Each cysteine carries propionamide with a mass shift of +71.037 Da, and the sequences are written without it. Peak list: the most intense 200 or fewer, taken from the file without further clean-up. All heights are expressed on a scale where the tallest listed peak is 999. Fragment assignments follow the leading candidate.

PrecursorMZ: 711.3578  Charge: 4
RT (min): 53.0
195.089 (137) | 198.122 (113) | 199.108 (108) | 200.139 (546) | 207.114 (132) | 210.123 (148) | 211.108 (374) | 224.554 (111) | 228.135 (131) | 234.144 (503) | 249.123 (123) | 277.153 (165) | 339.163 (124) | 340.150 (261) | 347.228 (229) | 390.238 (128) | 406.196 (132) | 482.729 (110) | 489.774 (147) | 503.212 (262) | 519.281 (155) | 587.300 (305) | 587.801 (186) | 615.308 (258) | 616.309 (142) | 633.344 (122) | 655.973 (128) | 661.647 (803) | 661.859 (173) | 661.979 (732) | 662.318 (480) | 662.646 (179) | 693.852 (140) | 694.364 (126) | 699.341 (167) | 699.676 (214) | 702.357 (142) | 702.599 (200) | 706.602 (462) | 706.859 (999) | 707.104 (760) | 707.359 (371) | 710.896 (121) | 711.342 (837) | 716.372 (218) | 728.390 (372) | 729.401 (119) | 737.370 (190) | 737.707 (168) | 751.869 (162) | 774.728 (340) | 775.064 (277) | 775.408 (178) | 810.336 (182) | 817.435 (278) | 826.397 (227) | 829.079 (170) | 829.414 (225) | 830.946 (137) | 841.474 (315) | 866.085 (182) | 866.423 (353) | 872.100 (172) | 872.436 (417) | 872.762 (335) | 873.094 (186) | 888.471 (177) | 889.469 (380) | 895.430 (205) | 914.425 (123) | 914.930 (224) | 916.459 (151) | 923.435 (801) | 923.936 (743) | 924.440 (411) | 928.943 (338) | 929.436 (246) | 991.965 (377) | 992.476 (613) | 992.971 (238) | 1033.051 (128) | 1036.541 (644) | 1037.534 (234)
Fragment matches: 195.09 internal-HG, 200.14 a2, 210.12 b2-H2O, 211.11 b2-NH3, 228.14 b2, 234.14 y2, 277.15 internal-YL, 339.16 b3-H2O, 340.15 b3-NH3, 347.23 y3, 390.24 internal-YLL, 406.20 internal-EYL, 489.77 b8-H2O 2+, 503.21 b4-NH3, 519.28 internal-EYLL, 587.30 y10 2+, 587.80 y10 2+ isotope, 615.31 b5-H2O, 616.31 b5-H2O isotope, 661.65 y18 3+, 661.98 y18 3+ isotope, 662.32 y18 3+ 2nd isotope, 693.85 y12 2+, 699.34 y19 3+, 699.68 y19 3+ isotope, 706.60 prec-H2O 4+, 706.86 prec-NH3 4+, 707.10 prec-NH3 4+ isotope, 707.36 prec-NH3 4+ 2nd isotope, 728.39 b6-H2O, 774.73 y21 3+, 775.06 y21 3+ isotope, 826.40 b15-NH3 2+, 829.08 y22 3+, 829.41 y22 3+ isotope, 841.47 b7-H2O, 872.10 y23 3+, 872.44 y8-NH3, 889.47 y8, 914.43 y17-H2O 2+, 914.93 y17-NH3 2+, 923.44 y17 2+, 923.94 y17 2+ isotope, 924.44 y17 2+ 2nd isotope, 991.97 y18 2+, 1036.54 y9
Interpretation: QVEYLLIHGTADDNVHFQQSAQISK as its M+1 isotope
Estimated probability: 65%
Close rivals: QVEYLLIHGTADDN(deam)VHFQQSAQISK, probability 25%

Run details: Sample origin: Bos taurus. Recorded for this sample: strain: German Holstein; material: kidney cortex and medulla; medium: total mixed ration, 15% crude protein. Proteins were digested with trypsin. Data were collected on Q Exactive HF.